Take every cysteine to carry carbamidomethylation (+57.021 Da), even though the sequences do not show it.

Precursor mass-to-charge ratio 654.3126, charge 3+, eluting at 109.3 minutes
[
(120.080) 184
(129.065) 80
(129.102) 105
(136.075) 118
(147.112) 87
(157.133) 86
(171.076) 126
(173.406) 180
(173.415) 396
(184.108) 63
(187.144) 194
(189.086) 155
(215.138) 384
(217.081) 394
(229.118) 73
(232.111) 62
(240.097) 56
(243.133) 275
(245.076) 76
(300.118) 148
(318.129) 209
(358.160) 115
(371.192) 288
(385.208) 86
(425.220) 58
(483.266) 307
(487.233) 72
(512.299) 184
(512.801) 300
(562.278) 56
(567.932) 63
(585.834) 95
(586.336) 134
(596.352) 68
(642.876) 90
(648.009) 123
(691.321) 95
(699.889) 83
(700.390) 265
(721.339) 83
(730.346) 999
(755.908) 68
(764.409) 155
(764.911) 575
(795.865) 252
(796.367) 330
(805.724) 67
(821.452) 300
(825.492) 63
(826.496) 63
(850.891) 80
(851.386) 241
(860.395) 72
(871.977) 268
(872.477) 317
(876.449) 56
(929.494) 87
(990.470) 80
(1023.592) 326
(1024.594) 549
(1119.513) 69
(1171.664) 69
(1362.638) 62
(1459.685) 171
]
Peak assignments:
147.112,y1
425.220,y3
562.278,y4
691.321,y5
990.470,y8
1119.513,y9
1362.638,y11
1459.685,y12
730.346,y12++
795.865,y13++
243.133,b2
371.192,b3
129.102,y1-H2O
721.339,y12-H2O++
850.891,y14-H2O++
851.386,y14-NH3++
215.138,a2
120.080,imm(F)
796.367,y13++ isotope
Suggested sequence: LEQMPSK(fo)EDAIEHFMK
Estimated confidence: 0.85
Other possibilities: LEQMPS(fo)KEDAIEHFMK (confidence 0.05)
Modified residues: formylation on K7 | Molecular formula: C85H133N21O28S2 | Error: +4.6 ppm | From protein: Poly [ADP-ribose] polymerase 1 (PARP1, P09874) | Organism: Homo sapiens | Measured neutral mass: 1959.916 Da

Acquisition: Origin (species): Homo sapiens. The study maps metabolic rewiring during human neocortical development, following neocortex-derived neuroepithelial stem cells as they differentiate into neurons over four months with quantitative proteomics. Findings were checked in cerebro-cortical organoids and in a microdissected human neocortical specimen. Proteins were subjected to digestion with trypsin. Mass spectrometer Orbitrap Fusion, fragmentation HCD.